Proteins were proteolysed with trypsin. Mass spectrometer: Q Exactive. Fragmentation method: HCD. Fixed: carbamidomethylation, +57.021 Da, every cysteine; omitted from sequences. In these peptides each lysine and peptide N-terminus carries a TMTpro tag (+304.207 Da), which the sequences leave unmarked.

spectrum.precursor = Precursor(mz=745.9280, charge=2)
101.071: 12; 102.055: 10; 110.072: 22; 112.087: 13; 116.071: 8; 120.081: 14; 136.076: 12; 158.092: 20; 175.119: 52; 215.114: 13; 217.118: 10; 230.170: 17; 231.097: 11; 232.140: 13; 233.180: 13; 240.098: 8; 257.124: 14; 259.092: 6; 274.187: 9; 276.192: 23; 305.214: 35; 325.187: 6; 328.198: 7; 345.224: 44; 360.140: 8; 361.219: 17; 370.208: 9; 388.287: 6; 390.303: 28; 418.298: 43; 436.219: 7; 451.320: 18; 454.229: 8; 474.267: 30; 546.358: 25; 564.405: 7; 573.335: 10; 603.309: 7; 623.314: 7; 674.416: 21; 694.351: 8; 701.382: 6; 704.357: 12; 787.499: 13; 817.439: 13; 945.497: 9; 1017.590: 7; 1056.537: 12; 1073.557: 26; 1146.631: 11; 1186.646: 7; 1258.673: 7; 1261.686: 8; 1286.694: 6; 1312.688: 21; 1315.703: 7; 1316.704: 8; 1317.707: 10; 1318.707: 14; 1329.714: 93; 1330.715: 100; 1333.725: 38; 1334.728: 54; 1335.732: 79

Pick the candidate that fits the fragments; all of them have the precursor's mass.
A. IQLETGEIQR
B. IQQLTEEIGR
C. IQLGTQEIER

B: IQQLTEEIGR.

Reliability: 99%
Peaks accounted for: {"175.119": "y1", "345.224": "y3", "418.298": "b1", "305.214": "intact tag", "474.267": "y4", "390.303": "a1", "1073.557": "y9", "546.358": "b2", "674.416": "b3", "158.092": "y1-NH3", "215.114": "y2-NH3", "817.439": "y7", "112.087": "imm. R-NH3", "787.499": "b4", "232.140": "y2", "704.357": "y6", "1056.537": "y9-NH3", "101.071": "imm. Q", "1146.631": "b7", "102.055": "imm. E", "945.497": "y8", "370.208": "int(QQL)", "360.140": "int(TEE)", "328.198": "y3-NH3", "603.309": "y5", "1017.590": "b6"}